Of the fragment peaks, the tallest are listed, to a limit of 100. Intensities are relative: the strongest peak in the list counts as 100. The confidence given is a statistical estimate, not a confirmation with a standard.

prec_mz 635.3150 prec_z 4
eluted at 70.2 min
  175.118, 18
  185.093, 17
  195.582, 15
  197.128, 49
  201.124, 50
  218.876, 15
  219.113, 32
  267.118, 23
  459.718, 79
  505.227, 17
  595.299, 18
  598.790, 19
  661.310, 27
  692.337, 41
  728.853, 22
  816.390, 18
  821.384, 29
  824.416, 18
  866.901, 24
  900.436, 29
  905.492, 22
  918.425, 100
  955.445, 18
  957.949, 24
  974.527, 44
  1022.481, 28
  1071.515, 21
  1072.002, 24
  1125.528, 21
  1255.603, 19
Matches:
* LSPVVEDGAELHHHVPEGWTGGSK	toss-up, 60%
Neutral mass: 2537.231 Da
Peak labels: 918.425 y9, 459.718 y9²⁺, 201.124 b2, 692.337 y7, 821.384 y8, 900.436 y9-H2O, 1071.515 y20²⁺

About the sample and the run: Species sampled: Mus musculus. Enzymatic digestion was performed using trypsin. The fragmentation method was HCD, and the measurements were made on Orbitrap Exploris 480.